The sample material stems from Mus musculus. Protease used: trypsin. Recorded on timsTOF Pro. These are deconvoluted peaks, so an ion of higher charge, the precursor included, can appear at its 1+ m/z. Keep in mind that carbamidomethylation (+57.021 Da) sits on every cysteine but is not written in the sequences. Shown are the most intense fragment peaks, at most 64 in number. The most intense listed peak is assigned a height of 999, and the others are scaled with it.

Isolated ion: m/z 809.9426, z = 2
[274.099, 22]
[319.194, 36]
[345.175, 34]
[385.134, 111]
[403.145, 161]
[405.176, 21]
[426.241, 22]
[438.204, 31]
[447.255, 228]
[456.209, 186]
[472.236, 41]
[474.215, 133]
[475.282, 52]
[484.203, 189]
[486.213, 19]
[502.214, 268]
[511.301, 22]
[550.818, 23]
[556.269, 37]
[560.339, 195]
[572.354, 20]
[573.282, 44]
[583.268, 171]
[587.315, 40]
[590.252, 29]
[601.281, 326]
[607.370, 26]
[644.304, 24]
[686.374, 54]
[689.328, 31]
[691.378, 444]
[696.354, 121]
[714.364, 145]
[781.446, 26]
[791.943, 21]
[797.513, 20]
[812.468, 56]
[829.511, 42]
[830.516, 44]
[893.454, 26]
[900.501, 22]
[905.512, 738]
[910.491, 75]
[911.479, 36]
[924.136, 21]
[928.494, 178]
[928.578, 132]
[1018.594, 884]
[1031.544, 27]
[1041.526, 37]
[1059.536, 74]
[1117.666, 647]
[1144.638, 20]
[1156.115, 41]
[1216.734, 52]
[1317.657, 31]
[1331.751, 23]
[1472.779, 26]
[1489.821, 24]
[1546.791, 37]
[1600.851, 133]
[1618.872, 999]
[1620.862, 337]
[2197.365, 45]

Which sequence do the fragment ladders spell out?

Precursor m/z = 809.9426, charge = 2+, neutral mass = 1617.871 Da.

The y ions, taken from the C-terminus, build up from water plus a proton (19.018):
y ion 319.194: +300.176 = a gap (residues unknown)
y ion 447.255: +128.061 = Q
y ion 560.339: +113.084 = L/I
y ion 691.378: +131.039 = M
y ion 905.512: +214.134 = a gap that could be L/I + T
y ion 1018.594: +113.082 = L/I
y ion 1117.666: +99.072 = V
y ion 1216.734: +99.068 = V
y ion 1331.751: +115.017 = D
y ion 1489.821: +158.070 = a gap that could be A + S, or G + T
Gap from the last y ion to MH+: 129.06 = E

b series from the N-terminal end, starting value H+ (1.007):
b ion 403.145: +402.138 = a gap (residues unknown)
b ion 502.214: +99.069 = V
b ion 601.281: +99.067 = V
b ion 714.364: +113.083 = L/I
b ion 928.494: +214.130 = a gap that could be L/I + T
b ion 1059.536: +131.042 = M
b ion 1472.779: +413.243 = a gap (residues unknown)
The last b ion falls 128.09 short of MH+ minus water, which corresponds to K

From b 1472.779, y 319.194 and the neutral mass: 172.09 = a gap that could be A + T

Putting the steps together: E{158.070}DVVL{214.130}MLQ{172.09}K. This is not a full sequence. Mass does not tell L from I, so L stands for either.

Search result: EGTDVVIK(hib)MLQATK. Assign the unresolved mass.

The gap of 158.070 is GT, calculated 158.069.
The gap of 214.130 is K(hib), calculated 214.132.
The gap of 172.09 is AT, calculated 172.085.
Whole peptide: calculated 1617.865 Da, measured 1617.871.

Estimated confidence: 0.90
Interpreted peaks: 319.194 is y3, 385.134 is b4-18, 403.145 is b4, 447.255 is y4, 474.215 is a5, 484.203 is b5-18, 502.214 is b5, 550.818 is y9-17^2, 560.339 is y5, 573.282 is a6, 583.268 is b6-18, 601.281 is b6, 686.374 is a7, 691.378 is y6, 696.354 is b7-18, 714.364 is b7, 900.501 is a8, 905.512 is y7, 910.491 is b8-18, 911.479 is b8-17, 928.494 is b8, 1018.594 is y8, 1031.544 is a9, 1041.526 is b9-18, 1059.536 is b9, 1117.666 is y9, 1216.734 is y10, 1331.751 is y11, 1472.779 is b13, 1489.821 is y13, 1618.872 is parent